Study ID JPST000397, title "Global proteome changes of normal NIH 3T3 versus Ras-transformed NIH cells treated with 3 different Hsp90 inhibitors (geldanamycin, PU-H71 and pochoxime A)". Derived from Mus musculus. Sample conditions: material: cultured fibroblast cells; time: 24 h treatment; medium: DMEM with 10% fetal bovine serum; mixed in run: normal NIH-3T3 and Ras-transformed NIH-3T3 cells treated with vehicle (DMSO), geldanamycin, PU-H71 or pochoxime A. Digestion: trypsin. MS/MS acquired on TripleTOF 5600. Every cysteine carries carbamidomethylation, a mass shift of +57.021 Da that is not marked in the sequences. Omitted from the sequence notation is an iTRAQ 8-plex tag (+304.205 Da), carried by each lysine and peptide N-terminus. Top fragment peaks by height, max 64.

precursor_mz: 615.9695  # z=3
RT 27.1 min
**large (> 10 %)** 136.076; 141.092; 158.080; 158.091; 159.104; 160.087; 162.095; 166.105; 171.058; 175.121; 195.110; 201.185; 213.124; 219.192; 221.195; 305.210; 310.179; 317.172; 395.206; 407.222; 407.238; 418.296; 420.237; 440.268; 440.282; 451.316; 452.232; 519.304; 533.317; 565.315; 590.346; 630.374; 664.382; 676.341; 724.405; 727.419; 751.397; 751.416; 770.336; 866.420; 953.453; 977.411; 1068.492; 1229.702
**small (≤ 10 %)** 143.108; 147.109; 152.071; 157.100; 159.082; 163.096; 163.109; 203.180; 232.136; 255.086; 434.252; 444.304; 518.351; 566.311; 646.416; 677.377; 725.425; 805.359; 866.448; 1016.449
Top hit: DVASTDSDSVLNYR [probable, 90%]
Error: -10.4 ppm
Matched intensity: 29%
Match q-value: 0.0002
Organism: Mus musculus
Precursor neutral mass: 1844.887 Da
Order not fixed by the main ion series: N12-Y13
Matched peaks: 175.12 -> y1 | 452.23 -> y3 | 565.32 -> y4 | 664.38 -> y5 | 751.42 -> y6 | 866.45 -> y7 | 953.45 -> y8 | 1068.49 -> y9 | 420.24 -> b1 | 519.30 -> b2 | 590.35 -> b3 | 677.38 -> b4 | 158.09 -> y1-NH3 | 136.08 -> immonium Y